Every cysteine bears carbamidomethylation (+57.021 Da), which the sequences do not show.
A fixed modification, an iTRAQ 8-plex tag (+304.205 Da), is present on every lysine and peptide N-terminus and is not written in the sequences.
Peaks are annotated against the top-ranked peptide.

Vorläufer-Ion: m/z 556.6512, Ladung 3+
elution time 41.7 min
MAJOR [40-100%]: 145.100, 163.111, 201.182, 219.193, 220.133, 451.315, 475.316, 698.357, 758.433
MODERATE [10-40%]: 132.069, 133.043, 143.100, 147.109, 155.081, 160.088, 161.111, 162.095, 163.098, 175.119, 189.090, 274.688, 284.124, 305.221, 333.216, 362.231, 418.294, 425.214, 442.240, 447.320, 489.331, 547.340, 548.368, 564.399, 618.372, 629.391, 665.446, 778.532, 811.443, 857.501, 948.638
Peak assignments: y1 +R 175.119, y4 +P(+15.99)GP 442.240, y7 +GAQ 698.357, y8 +L 811.443, b1 +G 362.231, b2 +L 475.316, b4 +PG 629.391, b5 +E 758.433, b6 +V 857.501, y4-NH3 425.214, a2 447.320, internal PGE 284.124
Best candidate: GLPGEVLGAQP(+15.99)GPR
Reliability: fair, 70%
Lower-ranked matches: something unlisted (speculative, 30%)
Observed mass: 1666.932 Da

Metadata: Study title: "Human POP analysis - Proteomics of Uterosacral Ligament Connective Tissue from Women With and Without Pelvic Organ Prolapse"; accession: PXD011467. Biological source: Homo sapiens. Sample details: material: uterosacral ligament connective tissue. Enzyme used for proteolysis: trypsin. Source instrument: Q Exactive.